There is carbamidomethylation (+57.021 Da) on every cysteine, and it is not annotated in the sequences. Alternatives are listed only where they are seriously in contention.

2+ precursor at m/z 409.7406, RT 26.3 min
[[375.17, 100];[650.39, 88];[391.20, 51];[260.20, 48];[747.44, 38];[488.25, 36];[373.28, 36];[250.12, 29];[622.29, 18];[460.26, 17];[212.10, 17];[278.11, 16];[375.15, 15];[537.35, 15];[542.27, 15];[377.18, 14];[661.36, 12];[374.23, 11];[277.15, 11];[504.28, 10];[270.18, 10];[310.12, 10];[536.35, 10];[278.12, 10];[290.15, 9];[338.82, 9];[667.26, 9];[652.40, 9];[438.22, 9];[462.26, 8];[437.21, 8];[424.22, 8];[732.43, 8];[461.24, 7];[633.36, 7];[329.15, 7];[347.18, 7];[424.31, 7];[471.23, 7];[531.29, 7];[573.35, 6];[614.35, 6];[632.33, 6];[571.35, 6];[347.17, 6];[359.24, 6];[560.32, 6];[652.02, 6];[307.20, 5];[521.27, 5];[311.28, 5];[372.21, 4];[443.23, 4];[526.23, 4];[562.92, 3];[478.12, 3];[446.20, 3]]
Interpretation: APNYLIK (0.99)
Monoisotopic mass: 817.4698 Da
Mass error: -3.8 ppm
Share of listed intensity explained: 53%
Protein's organism: Caulobacter vibrioides
Neutral mass: 817.467 Da
Residues the ladder does not order: I6-K7
Peak assignments:
y2 260.20
y3 373.28
y6++ 374.23
int PNY 375.17
int NYL 391.20
b4 446.20
int PNYL 488.25
int NYLI 504.28
y4 536.35
b5-NH3 542.27
y5-NH3 633.36
y5 650.39
y6 747.44

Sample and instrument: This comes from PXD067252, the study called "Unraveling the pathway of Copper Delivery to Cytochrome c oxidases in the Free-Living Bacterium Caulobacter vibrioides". Sample from Caulobacter vibrioides NA1000. Sample conditions: strain: NA1000; material: whole cells. Digestion enzyme: trypsin. The instrument in this experiment was timsTOF Pro.